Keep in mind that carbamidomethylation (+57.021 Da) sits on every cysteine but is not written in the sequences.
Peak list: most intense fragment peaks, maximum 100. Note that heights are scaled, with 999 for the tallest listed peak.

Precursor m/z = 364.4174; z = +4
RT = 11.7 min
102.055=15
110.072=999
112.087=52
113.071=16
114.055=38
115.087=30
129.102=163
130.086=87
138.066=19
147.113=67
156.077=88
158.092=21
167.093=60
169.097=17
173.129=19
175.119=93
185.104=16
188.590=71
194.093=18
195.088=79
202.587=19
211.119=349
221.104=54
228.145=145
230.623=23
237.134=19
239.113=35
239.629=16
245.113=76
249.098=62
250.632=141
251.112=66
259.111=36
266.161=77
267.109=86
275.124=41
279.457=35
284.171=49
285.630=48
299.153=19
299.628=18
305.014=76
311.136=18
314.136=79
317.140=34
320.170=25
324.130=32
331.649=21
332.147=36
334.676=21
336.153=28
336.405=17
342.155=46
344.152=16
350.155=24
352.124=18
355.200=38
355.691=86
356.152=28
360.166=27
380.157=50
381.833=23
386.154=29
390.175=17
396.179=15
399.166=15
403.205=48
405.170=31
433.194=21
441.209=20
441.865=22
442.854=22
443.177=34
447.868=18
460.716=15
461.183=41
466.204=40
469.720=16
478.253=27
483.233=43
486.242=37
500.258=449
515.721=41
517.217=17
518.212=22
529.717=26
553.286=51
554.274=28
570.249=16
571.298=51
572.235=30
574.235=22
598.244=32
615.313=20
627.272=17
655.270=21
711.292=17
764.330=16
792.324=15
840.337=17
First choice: (ac)-AHEHGHEHGHHK (confidence 0.99)
Modifications: acetylation on the N-terminus
Chemical formula: C61H83N25O18
Explained intensity: 42%
Cleavages seen: 11 of 11
Organism: Homo sapiens
Precursor neutral mass: 1453.640 Da
Fragment matches:
m/z 102.055: Imm-E
m/z 110.072: Imm-H
m/z 114.055: b1
m/z 129.102: y1-H2O
m/z 130.086: y1-NH3
m/z 147.113: y1
m/z 211.119: y3²⁺
m/z 239.629: y4²⁺
m/z 251.112: b2
m/z 259.111: b4²⁺
m/z 266.161: y2-H2O
m/z 284.171: y2
m/z 324.130: internal-EHG
m/z 332.147: internal-HGH
m/z 336.153: y11⁴⁺
m/z 336.405: y11⁴⁺+i
m/z 356.152: b6²⁺
m/z 380.157: b3
m/z 441.209: y7²⁺
m/z 447.868: y11³⁺
m/z 460.716: y8-H2O²⁺
m/z 469.720: y8²⁺
m/z 478.253: y4
m/z 517.217: b4
m/z 574.235: b5
m/z 615.313: y5
m/z 711.292: b6
m/z 840.337: b7

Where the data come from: The origin of the sample is Homo sapiens. Sample details: material: cell line; strain: KURAMOCHI. Proteins were proteolysed with trypsin. Fragmentation mode: HCD.